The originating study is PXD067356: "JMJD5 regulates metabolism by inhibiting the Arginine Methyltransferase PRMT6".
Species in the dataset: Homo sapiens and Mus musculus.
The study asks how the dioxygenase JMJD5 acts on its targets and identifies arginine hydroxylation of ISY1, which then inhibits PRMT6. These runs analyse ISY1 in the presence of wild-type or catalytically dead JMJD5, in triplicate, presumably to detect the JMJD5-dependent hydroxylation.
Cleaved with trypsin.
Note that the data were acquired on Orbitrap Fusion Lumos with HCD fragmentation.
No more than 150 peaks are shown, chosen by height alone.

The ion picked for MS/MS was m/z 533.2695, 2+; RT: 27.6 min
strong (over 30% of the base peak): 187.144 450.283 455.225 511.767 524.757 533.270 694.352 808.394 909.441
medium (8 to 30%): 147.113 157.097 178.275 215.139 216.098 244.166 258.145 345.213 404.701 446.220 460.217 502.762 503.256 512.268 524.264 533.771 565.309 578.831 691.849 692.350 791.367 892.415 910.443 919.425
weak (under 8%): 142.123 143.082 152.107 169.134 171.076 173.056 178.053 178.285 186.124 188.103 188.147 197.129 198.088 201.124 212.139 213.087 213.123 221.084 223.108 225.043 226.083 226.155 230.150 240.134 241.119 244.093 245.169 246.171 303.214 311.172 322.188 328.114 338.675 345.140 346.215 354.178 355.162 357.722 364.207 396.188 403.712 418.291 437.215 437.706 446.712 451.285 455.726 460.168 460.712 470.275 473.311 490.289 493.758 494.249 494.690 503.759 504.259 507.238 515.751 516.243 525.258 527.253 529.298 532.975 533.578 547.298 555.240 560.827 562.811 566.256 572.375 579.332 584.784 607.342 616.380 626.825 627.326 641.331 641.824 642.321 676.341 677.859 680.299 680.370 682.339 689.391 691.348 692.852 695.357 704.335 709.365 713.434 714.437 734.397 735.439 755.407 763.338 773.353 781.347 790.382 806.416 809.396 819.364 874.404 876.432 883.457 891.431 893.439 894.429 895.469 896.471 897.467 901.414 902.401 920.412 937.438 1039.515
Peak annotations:
m/z 909.441: y(7)
m/z 808.394: y(6)
m/z 533.270: precursor(2+)
m/z 455.225: y(7)(2+)
m/z 524.757: precursor-17(2+)
m/z 694.352: y(5)
m/z 450.283: y(3)
m/z 565.309: y(4)
m/z 404.701: y(6)(2+)
m/z 892.415: y(7)-17
m/z 157.097: b(1)
m/z 791.367: y(6)-17
m/z 524.264: precursor-18(2+)
m/z 919.425: b(7)
m/z 147.113: y(1)
m/z 216.098: int. TN
m/z 446.220: y(7)-18(2+)
m/z 258.145: b(2)
m/z 460.217: b(7)(2+)
m/z 910.443: y(7) isotope
m/z 533.771: precursor(2+) isotope
m/z 446.712: y(7)-17(2+)
m/z 676.341: y(5)-18
m/z 891.431: y(7)-18
m/z 809.396: y(6) isotope
m/z 902.401: b(7)-17
m/z 455.726: y(7)(2+) isotope
m/z 240.134: b(2)-18
m/z 525.258: precursor-17(2+) isotope
m/z 790.382: y(6)-18
m/z 188.103: int. TN-28
m/z 303.214: y(2)
m/z 244.093: int. NE
m/z 547.298: y(4)-18
m/z 396.188: y(6)-17(2+)
m/z 460.168: int. TNED
m/z 345.140: int. TNE
m/z 695.357: y(5) isotope
m/z 338.675: y(5)-18(2+)
m/z 451.285: y(3) isotope
m/z 230.150: a(2)
m/z 226.083: int. NE-18
m/z 354.178: b(3)-18
m/z 198.088: int. TN-18
m/z 355.162: b(3)-17
m/z 901.414: b(7)-18
Peptide matches:
1) (carb)-LTNEDFRK: 80%